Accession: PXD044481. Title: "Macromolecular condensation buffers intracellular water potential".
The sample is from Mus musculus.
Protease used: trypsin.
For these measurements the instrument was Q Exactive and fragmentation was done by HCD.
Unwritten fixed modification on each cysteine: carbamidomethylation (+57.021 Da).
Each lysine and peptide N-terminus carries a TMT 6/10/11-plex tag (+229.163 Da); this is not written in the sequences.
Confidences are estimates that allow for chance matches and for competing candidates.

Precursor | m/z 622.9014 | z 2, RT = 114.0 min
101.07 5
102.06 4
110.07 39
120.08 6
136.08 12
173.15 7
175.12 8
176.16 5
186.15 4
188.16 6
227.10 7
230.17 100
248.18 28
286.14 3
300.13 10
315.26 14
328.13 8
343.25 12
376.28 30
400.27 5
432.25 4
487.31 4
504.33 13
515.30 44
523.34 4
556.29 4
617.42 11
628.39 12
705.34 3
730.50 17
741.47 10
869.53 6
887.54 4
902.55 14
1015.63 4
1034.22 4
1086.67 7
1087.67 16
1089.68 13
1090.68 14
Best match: IGDILQK 0.35 / LGDILQK 0.30 / LGDLLQK 0.30
The I/L forms fit the peaks equally well.
Ion assignments under the best match: 101.07 is Q immonium, 230.17 is intact tag, 286.14 is GDI internal, 315.26 is a1, 343.25 is b1, 376.28 is y1, 400.27 is b2, 487.31 is a3, 504.33 is y2, 515.30 is b3, 617.42 is y3, 628.39 is b4, 730.50 is y4, 741.47 is b5, 869.53 is b6, 902.55 is y6